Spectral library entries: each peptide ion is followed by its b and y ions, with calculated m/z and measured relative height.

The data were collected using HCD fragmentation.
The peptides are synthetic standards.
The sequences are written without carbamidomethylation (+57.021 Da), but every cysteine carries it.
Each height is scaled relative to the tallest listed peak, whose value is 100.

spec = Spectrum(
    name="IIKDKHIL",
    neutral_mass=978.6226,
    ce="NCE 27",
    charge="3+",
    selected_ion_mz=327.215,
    ms2=[(132.102, 13, "y1"), (227.175, 4, "b2"), (245.186, 13, "y2"), (368.229, 37, "b6++"), (377.235, 74, "y6++"), (382.245, 17, "y3"), (424.771, 9, "b7++"), (433.777, 100, "y7++"), (470.297, 2, "b4"), (510.340, 7, "y4"), (598.392, 2, "b5"), (625.367, 31, "y5"), (735.451, 7, "b6"), (753.462, 22, "y6")]
)

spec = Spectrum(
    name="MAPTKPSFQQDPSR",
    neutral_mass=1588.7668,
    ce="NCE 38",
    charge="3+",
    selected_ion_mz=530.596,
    ms2=[(175.119, 23, "y1"), (180.106, 2, "y3++"), (203.085, 13, "b2"), (262.151, 3, "y2"), (359.204, 100, "y3"), (430.720, 1, "b8++"), (474.231, 10, "y4"), (531.254, 19, "y9++"), (595.302, 7, "y10++"), (602.289, 16, "y5"), (645.826, 2, "y11++"), (694.352, 2, "y12++"), (730.348, 8, "y6"), (860.433, 3, "b8"), (877.416, 4, "y7"), (964.448, 9, "y8"), (1061.501, 62, "y9"), (1189.596, 3, "y10"), (1290.644, 2, "y11")]
)

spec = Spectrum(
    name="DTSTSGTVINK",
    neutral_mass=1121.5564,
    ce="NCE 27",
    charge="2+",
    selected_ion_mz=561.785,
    ms2=[(147.113, 9, "y1"), (217.082, 52, "b2"), (261.156, 31, "y2"), (304.114, 5, "b3"), (374.240, 23, "y3"), (405.162, 2, "b4"), (410.232, 3, "y8++"), (453.748, 5, "y9++"), (473.308, 10, "y4"), (492.194, 2, "b5"), (574.356, 8, "y5"), (631.377, 53, "y6"), (650.263, 1, "b7"), (718.409, 94, "y7"), (749.331, 2, "b8"), (819.457, 58, "y8"), (862.415, 2, "b9"), (906.489, 100, "y9")]
)

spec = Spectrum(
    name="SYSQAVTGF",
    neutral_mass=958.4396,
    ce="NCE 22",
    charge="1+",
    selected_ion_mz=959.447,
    ms2=[(251.103, 3, "b2"), (324.155, 6, "y3"), (423.224, 4, "y4"), (466.193, 6, "b4"), (494.261, 13, "y5"), (537.230, 66, "b5"), (622.320, 10, "y6"), (636.299, 100, "b6"), (709.352, 28, "y7"), (737.346, 55, "b7")]
)

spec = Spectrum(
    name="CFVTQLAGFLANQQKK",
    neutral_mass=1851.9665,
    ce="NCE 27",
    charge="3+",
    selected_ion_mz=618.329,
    ms2=[(147.113, 3, "y1"), (308.106, 31, "b2"), (358.706, 2, "y6++"), (403.266, 1, "y3"), (407.175, 15, "b3"), (415.248, 3, "y7++"), (488.782, 2, "y8++"), (508.222, 2, "b4"), (517.293, 8, "y9++"), (552.812, 11, "y10++"), (609.354, 15, "y11++"), (636.281, 5, "b5"), (645.368, 6, "y5"), (673.383, 15, "y12++"), (716.405, 13, "y6"), (723.907, 79, "y13++"), (749.365, 2, "b6"), (773.441, 100, "y14++"), (820.402, 2, "b7"), (829.489, 9, "y7"), (846.975, 12, "y15++"), (877.424, 4, "b8"), (976.557, 4, "y8"), (1033.579, 16, "y9"), (1104.616, 11, "y10"), (1217.700, 4, "y11")]
)

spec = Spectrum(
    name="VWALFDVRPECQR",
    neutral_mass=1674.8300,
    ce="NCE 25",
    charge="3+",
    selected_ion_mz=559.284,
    ms2=[(286.155, 16, "b2"), (357.192, 6, "b3"), (472.740, 15, "y7++"), (530.254, 3, "y8++"), (603.788, 12, "y9++"), (660.330, 19, "y10++"), (695.848, 100, "y11++"), (788.888, 15, "y12++")]
)

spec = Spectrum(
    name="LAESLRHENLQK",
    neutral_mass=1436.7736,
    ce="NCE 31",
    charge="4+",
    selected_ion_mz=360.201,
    ms2=[(147.113, 35, "y1"), (185.128, 9, "b2"), (275.171, 14, "y2"), (375.544, 6, "y9+++"), (384.704, 3, "y6++"), (388.255, 9, "y3"), (401.203, 1, "b4"), (404.227, 2, "b7++"), (418.558, 4, "y10+++"), (442.237, 10, "y11+++"), (462.754, 5, "y7++"), (468.749, 3, "b8++"), (502.298, 12, "y4"), (519.296, 11, "y8++"), (525.770, 17, "b9++"), (562.812, 100, "y9++"), (627.333, 38, "y10++"), (631.341, 7, "y5"), (670.388, 2, "b6"), (768.400, 4, "y6"), (1050.533, 2, "b9")]
)

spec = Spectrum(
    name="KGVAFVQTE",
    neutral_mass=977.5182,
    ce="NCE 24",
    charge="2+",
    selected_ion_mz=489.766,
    ms2=[(148.060, 48, "y1"), (249.108, 100, "y2"), (285.192, 6, "b3"), (301.687, 6, "b6++"), (356.229, 11, "b4"), (365.716, 15, "b7++"), (377.167, 12, "y3"), (416.240, 13, "b8++"), (476.235, 7, "y4"), (503.298, 34, "b5"), (602.366, 47, "b6"), (623.304, 2, "y5"), (694.341, 1, "y6"), (730.425, 87, "b7"), (831.472, 31, "b8")]
)